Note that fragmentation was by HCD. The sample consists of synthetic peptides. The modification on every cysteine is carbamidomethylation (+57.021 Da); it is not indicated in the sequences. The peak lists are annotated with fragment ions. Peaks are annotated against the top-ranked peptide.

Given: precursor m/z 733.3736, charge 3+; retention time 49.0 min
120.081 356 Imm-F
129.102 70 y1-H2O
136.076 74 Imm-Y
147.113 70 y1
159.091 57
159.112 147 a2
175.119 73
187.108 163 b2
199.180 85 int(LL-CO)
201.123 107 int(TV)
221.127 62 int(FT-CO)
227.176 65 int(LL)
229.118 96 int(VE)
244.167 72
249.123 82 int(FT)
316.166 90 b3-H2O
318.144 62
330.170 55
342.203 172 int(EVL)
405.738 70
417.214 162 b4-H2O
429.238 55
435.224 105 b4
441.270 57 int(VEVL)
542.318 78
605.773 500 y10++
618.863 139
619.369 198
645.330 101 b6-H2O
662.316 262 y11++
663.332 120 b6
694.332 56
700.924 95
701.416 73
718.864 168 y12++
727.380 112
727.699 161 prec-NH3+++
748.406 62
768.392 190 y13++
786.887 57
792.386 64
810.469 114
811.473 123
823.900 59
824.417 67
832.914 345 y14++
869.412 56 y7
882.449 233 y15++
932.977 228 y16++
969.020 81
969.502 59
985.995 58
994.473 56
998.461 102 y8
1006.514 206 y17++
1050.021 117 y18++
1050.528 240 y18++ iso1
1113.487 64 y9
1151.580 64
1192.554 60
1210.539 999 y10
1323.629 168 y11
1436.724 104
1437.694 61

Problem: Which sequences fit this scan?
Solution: VSFTVEVLLPDEGMQKYDK [firm, 99%]

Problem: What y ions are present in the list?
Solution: y1, y7, y8, y9, y10, y11, y12, y13, y14, y15, y16, y17 and y18.

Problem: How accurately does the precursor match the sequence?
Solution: Since the calculated m/z is 733.3732, the error works out to +0.6 ppm.